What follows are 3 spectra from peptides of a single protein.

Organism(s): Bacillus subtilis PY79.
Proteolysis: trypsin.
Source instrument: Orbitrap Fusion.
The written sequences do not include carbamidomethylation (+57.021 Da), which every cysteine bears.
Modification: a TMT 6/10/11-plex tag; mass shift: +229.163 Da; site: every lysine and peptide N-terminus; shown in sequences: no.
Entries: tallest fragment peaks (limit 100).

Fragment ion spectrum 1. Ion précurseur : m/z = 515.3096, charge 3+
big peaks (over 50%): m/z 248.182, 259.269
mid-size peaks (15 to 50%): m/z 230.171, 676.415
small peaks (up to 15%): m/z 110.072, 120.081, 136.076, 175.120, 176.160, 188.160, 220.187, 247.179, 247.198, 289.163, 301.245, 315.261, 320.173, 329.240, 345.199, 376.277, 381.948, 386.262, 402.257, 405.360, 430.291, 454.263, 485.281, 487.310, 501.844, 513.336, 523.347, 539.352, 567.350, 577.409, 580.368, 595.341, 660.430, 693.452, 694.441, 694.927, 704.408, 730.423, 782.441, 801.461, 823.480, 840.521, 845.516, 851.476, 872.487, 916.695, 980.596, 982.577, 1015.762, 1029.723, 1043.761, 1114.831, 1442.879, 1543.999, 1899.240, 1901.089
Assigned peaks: {"y1": 376.28, "y2": 523.35, "y3": 580.37, "y4": 693.45, "y5": 840.52, "b2": 454.26, "b3": 567.35, "b4": 704.41, "b5": 851.48, "a3": 539.35, "a4": 676.42, "a5": 823.48, "Imm-H": 110.07, "Imm-F": 120.08, "whole tag": 230.17}
Candidates:
1. HSLHFLGFK: 99%

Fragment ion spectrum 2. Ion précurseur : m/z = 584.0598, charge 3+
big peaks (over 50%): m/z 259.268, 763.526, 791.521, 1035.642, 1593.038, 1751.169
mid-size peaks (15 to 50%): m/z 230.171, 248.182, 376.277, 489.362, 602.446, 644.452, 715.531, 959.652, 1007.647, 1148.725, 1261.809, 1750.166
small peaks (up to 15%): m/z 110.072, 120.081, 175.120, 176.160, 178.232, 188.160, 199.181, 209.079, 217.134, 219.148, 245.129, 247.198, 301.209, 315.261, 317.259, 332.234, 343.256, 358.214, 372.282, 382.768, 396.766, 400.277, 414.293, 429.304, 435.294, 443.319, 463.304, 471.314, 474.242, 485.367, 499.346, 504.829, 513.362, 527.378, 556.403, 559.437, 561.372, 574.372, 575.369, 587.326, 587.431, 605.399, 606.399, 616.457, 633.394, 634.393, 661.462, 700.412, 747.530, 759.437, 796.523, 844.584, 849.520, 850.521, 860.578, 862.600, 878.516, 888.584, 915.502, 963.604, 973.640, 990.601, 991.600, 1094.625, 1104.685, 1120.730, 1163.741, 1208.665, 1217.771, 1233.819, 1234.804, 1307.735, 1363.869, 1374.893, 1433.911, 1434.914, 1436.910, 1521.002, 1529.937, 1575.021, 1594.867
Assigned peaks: {"y1": 376.28, "y2": 489.36, "y3": 602.45, "y4": 715.53, "y5": 862.60, "y6": 959.65, "y8": 1163.74, "b1": 587.43, "b2": 644.45, "b3": 791.52, "b5": 1035.64, "b6": 1148.73, "b7": 1261.81, "b8": 1374.89, "a1": 559.44, "a2": 616.46, "a3": 763.53, "a5": 1007.65, "a6": 1120.73, "a7": 1233.82, "parent": 1750.17, "internal-FP-CO": 217.13, "internal-FP": 245.13, "internal-PFL": 358.21, "Imm-F": 120.08, "whole tag": 230.17}
Candidates:
1. KGFPFLLLK: 99%

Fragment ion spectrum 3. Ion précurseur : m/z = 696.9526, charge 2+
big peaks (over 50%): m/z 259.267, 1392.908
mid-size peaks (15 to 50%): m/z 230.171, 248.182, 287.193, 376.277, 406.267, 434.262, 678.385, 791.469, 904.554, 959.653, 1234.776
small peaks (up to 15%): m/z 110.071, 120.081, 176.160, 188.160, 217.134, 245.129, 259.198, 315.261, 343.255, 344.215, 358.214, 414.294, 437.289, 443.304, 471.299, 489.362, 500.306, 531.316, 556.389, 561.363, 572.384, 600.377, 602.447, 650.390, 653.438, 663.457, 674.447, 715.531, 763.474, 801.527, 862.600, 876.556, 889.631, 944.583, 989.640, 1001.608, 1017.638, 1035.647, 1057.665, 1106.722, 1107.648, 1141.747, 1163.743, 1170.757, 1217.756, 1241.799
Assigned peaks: {"y1": 376.28, "y2": 489.36, "y3": 602.45, "y4": 715.53, "y5": 862.60, "y6": 959.65, "y7": 1106.72, "b1": 287.19, "b2": 434.26, "b3": 531.32, "b4": 678.39, "b5": 791.47, "b6": 904.55, "b7": 1017.64, "a1": 259.20, "a2": 406.27, "a4": 650.39, "a5": 763.47, "a6": 876.56, "a7": 989.64, "parent": 1392.91, "internal-FP-CO": 217.13, "internal-FP": 245.13, "internal-PFL": 358.21, "internal-PFLL": 471.30, "Imm-F": 120.08, "whole tag": 230.17}
Candidates:
1. GFPFLLLK: 99%

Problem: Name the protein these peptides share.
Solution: Uncharacterized protein YqfD (yqfD, P54469).

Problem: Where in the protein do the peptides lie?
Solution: KGFPFLLLK (75-83), GFPFLLLK (76-83), HSLHFLGFK (304-312).

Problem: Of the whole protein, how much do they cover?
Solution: Coverage 5% (18/398 residues).